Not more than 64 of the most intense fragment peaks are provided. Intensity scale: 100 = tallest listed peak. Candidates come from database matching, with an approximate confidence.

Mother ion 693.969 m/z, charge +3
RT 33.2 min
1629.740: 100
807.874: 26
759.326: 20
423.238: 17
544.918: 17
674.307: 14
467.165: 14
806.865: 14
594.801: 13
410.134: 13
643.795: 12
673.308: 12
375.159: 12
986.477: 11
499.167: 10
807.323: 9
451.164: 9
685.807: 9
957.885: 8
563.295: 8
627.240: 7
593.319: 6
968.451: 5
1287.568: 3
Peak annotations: 986.477 [y9]; 643.795 [y12^2+ +AND]; 1629.740 [y15 +PM[Oxidation]V]; 451.164 [b4]; 968.451 [y9-H2O]; 806.865 [y15-NH3^2+]
Sequences that fit:
1. GDFMPM[Oxidation]VANDGPHYGDNVK (confidence 50%)
2. GDFM[Oxidation]PMVANDGPHYGDNVK (confidence 10%)

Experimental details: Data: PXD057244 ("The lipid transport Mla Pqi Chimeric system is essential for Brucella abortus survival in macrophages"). The analysed material came from Brucella abortus. Recorded for this sample: material: cell lysate; extract: Strep-tag affinity pull-down of MpcA (MagStrep XT beads). Protein digestion was performed with trypsin. MS used: timsTOF Pro.